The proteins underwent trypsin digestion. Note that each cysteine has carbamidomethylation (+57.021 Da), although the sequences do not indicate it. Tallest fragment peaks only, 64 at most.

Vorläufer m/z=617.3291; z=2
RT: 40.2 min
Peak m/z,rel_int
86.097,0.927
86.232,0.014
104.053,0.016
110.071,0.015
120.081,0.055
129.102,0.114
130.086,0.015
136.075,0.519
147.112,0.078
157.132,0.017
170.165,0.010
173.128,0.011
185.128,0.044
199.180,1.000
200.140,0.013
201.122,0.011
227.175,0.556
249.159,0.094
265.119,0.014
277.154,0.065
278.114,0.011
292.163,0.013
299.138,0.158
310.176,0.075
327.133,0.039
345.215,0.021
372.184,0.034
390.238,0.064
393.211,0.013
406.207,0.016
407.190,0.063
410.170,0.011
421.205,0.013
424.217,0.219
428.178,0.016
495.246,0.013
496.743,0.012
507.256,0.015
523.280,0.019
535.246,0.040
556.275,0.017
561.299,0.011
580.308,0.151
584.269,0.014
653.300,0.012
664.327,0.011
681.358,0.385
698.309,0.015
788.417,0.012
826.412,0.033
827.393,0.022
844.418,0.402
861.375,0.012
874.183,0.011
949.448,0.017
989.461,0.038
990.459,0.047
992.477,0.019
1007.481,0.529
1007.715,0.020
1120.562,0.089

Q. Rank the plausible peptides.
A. ILYYTGVNYK
Assignment confidence: firm

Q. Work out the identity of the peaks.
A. 86.097 = imm(L/I); 129.102 = y1-H2O; 130.086 = y1-NH3; 136.075 = imm(Y); 147.112 = y1; 199.180 = a2; 227.175 = b2; 249.159 = internal-LY-CO; 265.119 = internal-YT; 277.154 = internal-LY; 278.114 = internal-NY; 292.163 = y2-H2O; 299.138 = internal-YY-CO; 310.176 = y2; 327.133 = internal-YY; 372.184 = internal-TGVN; 390.238 = b3; 406.207 = y3-H2O; 407.190 = y3-NH3; 410.170 = internal-YYT-H2O; 421.205 = internal-YTGV; 424.217 = y3; 428.178 = internal-YYT; 580.308 = y5; 664.327 = y6-NH3; 681.358 = y6; 826.412 = y7-H2O; 827.393 = y7-NH3; 844.418 = y7; 989.461 = y8-H2O; 990.459 = y8-NH3; 1007.481 = y8; 1120.562 = y9

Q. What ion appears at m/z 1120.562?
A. m/z 1120.562 is assigned as y9, that is, the last 9 residues (LYYTGVNYK), charge 1+.

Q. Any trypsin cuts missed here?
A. No missed sites.

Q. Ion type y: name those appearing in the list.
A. y1, y2, y3, y5, y6, y7, y8 and y9.